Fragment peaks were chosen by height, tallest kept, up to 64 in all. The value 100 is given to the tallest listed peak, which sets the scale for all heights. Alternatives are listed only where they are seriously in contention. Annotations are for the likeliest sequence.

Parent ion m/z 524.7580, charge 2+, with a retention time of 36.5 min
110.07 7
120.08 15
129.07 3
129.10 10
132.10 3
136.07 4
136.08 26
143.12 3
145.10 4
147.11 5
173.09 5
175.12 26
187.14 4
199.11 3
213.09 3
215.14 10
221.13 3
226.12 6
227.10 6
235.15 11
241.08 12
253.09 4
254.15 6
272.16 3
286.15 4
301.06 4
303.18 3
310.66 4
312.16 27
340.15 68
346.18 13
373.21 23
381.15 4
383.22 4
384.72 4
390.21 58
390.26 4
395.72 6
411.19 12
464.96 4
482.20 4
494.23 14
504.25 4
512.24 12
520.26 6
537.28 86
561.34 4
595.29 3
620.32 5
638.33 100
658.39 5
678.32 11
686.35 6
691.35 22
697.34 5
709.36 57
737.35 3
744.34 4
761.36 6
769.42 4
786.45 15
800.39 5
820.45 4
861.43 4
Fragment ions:
y1 +R: 175.12
y2 +Q: 303.18
y3 +S: 390.21
y4 +F: 537.28
y5 +T: 638.33
y6 +A: 709.36
b2 +(-17.03)-QE: 241.08
b3 +V: 340.15
b4 +A: 411.19
b5 +T: 512.24
y2-NH3: 286.15
y5-H2O: 620.32
y5-H2O^2: 310.66
y6-H2O: 691.35
y6-H2O^2: 346.18
y7-H2O^2: 395.72
b5-H2O: 494.23
a2: 213.09
a3: 312.16
AT-CO internal: 145.10
AT internal: 173.09
VAT-H2O internal: 254.15
VAT internal: 272.16
imm. F: 120.08
Likeliest peptide: (-17.03)-QEVATFSQR, near certain
Modifications: cyclisation to pyroglutamate on the N-terminus
Molecular formula: C45H69N13O16
Calculated monoisotopic mass: 1047.4985 Da
Mass error: +2.8 ppm
Intensity explained: 70%
Precursor neutral mass: 1047.501 Da
Order not shown by the fragments: Q1-E2

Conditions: The material is from Homo sapiens. Proteins were cut into peptides with trypsin. Frag. method: HCD.